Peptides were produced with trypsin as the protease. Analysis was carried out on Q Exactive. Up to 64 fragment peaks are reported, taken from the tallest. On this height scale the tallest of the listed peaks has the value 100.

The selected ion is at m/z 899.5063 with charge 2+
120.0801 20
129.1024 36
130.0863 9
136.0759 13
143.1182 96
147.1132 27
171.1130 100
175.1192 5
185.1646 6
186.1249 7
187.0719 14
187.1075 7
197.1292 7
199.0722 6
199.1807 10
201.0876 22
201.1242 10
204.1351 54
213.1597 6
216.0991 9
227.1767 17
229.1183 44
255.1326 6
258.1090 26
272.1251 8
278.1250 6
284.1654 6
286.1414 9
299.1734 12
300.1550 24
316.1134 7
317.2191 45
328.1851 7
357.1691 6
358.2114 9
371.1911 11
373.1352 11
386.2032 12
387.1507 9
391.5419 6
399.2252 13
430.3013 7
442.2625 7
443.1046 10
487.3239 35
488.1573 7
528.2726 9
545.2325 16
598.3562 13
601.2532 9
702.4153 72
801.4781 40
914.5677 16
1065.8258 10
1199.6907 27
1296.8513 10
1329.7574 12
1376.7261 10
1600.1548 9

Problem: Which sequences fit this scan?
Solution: AVLDAEGDILVSQGIIGK, probability 99%

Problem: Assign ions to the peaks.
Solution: y1-H2O at 129.1024, y1-NH3 at 130.0863, a2 at 143.1182, y1 at 147.1132, b2 at 171.1130, internal VL-CO at 185.1646, y2-H2O at 186.1249, internal DA at 187.0719, y2-NH3 at 187.1075, internal IL-CO at 199.1807, internal AE at 201.0876, internal LD-CO at 201.1242, y2 at 204.1351, internal VL at 213.1597, internal SQ at 216.0991, internal IL at 227.1767, internal LD at 229.1183, internal AEG at 258.1090, internal GDI at 286.1414, internal QGI at 299.1734, internal LDA at 300.1550, internal DAE at 316.1134, y3 at 317.2191, internal VLD at 328.1851, internal DAEG at 373.1352, internal SQGI at 386.2032, b4 at 399.2252, y4 at 430.3013, y5 at 487.3239, y6-NH3 at 598.3562, y7 at 702.4153, y8 at 801.4781, y9 at 914.5677, y12 at 1199.6907

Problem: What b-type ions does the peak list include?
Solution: b2 and b4.